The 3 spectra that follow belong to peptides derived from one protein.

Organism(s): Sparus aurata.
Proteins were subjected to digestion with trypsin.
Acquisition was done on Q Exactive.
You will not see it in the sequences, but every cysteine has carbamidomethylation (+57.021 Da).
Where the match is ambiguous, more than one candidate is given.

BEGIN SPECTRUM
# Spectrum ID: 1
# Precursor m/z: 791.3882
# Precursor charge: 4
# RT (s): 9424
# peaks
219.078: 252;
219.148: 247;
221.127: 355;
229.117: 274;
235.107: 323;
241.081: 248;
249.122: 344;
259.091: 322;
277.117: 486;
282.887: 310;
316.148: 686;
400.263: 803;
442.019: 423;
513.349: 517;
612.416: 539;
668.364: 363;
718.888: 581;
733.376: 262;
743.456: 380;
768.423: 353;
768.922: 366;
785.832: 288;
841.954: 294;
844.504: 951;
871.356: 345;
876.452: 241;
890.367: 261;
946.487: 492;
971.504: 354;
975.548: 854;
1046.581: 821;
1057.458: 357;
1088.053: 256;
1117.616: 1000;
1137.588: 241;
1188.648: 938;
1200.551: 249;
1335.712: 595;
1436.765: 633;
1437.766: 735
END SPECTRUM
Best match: SLDMDGNGVVSFEEFVTFAAAMTMVLPRK (0.99)
Labelled peaks: {"int(TF-CO)": 221.127, "int(LD)": 229.117, "int(SF)": 235.107, "int(EE-H2O)": 241.081, "int(TF)": 249.122, "int(EE)": 259.091, "int(FE)": 277.117, "b3": 316.148, "y3": 400.263, "y4": 513.349, "y5": 612.416, "y12++": 668.364, "y13++": 718.888, "y6": 743.456, "y14++": 768.423, "y14++ M+1": 768.922, "y15++": 841.954, "y7": 844.504, "b9-H2O": 871.356, "y8": 975.548, "y9": 1046.581, "b11-H2O": 1057.458, "y19++": 1088.053, "y10": 1117.616, "y20++": 1137.588, "y11": 1188.648, "y12": 1335.712, "y13": 1436.765, "y13 M+1": 1437.766}

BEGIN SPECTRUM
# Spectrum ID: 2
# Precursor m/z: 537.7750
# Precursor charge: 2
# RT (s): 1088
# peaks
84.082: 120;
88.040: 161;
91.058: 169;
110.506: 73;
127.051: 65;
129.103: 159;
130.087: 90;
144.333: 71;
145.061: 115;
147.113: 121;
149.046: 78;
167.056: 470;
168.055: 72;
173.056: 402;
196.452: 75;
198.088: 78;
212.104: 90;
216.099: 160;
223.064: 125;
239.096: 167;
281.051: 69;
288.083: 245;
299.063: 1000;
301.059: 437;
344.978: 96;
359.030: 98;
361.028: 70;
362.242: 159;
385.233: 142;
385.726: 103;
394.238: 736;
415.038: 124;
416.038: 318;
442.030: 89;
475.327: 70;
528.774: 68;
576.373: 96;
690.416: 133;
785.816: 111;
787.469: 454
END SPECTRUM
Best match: DGDPNTLSKK (0.99)
Labelled peaks: {"immonium K-NH3": 84.082, "a1": 88.040, "y1-H2O": 129.103, "y1-NH3": 130.087, "a2": 145.061, "y1": 147.113, "b2": 173.056, "int(NT-H2O)": 198.088, "int(PN)": 212.104, "int(NT)": 216.099, "b3": 288.083, "y3": 362.242, "y7-H2O++": 385.233, "y7-NH3++": 385.726, "y7++": 394.238, "y4": 475.327, "p-H2O++": 528.774, "y5": 576.373, "y6": 690.416, "y7": 787.469}

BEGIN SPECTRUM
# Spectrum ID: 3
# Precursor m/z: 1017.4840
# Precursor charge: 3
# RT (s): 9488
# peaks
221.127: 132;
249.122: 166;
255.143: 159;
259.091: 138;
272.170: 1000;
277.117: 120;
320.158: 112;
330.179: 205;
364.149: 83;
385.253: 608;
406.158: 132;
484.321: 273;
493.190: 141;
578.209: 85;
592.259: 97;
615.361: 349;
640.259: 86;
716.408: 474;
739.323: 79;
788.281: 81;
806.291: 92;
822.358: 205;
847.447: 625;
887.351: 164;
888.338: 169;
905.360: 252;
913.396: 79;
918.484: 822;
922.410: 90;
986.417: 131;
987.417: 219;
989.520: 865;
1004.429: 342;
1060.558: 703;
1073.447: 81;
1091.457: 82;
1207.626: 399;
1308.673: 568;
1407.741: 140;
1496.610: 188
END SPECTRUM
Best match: SLDM[+15.9949]DGNGVVSFEEFVTFAAAMTMVLPR (0.99)
Labelled peaks: {"int(TF-CO)": 221.127, "int(TF)": 249.122, "y2-NH3": 255.143, "int(EE)": 259.091, "y2": 272.170, "int(FE)": 277.117, "int(TFA)": 320.158, "int(SFE)": 364.149, "y3": 385.253, "int(FEE)": 406.158, "y4": 484.321, "int(SFEE)": 493.190, "b5": 578.209, "y5": 615.361, "y6": 716.408, "b8-H2O": 788.281, "b8": 806.291, "y7": 847.447, "b9-H2O": 887.351, "b9-NH3": 888.338, "b9": 905.360, "y8": 918.484, "b10-H2O": 986.417, "y9": 989.520, "b10": 1004.429, "y10": 1060.558, "b11-H2O": 1073.447, "b11": 1091.457, "y11": 1207.626, "y12": 1308.673, "y13": 1407.741, "b14": 1496.610}

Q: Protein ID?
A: EF-hand domain-containing protein (A0A671W847).

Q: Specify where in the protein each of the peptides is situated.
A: DGDPNTLSKK (22-31), SLDMDGNGVVSFEEFVTFAAAMTMVLPR (56-83), SLDMDGNGVVSFEEFVTFAAAMTMVLPRK (56-84).

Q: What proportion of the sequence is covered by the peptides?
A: covered=39; length=88 residues; coverage=44%